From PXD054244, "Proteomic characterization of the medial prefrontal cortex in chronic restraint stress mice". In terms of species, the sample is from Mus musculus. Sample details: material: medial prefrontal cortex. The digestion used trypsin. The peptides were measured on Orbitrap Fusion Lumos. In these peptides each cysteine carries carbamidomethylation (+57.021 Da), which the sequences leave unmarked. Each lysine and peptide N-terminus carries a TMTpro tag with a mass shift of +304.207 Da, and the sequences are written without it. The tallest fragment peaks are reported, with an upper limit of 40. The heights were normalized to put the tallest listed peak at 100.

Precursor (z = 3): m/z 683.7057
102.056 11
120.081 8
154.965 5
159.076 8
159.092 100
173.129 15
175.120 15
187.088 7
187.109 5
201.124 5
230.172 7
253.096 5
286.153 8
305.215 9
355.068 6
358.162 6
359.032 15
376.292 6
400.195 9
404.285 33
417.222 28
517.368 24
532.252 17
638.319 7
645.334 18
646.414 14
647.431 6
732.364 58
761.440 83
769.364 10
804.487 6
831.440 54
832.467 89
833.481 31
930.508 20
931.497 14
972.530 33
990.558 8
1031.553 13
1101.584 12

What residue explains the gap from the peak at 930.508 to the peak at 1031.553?
The difference is 101.045, which corresponds to threonine (T), residue mass 101.048.

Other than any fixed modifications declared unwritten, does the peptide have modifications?
No, none to report.

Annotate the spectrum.
175.120 [y1], 417.222 [y3], 532.252 [y4], 645.334 [y5], 732.364 [y6], 831.440 [y7], 930.508 [y8], 1031.553 [y9], 404.285 [b1], 517.368 [b2], 646.414 [b3], 761.440 [b4], 832.467 [b5], 286.153 [y2-NH3], 400.195 [y3-NH3], 1101.584 [b7-H2O], 376.292 [a1], 804.487 [a5], 173.129 [internal TV-CO], 187.109 [internal VS], 201.124 [internal TV], 358.162 [internal LED], 102.056 [E immonium], 159.092 [W immonium], 305.215 [cleaved tag]

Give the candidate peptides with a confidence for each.
VLEDAWTVVSLDNQR, probability 0.99

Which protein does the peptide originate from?
Methionine aminopeptidase 1D, mitochondrial (Metap1d, Q9CPW9), residues 296 to 310.

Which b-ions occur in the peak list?
b1, b2, b3, b4 and b5.

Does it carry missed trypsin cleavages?
Missed sites: 0.

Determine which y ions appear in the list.
y1, y3, y4, y5, y6, y7, y8 and y9.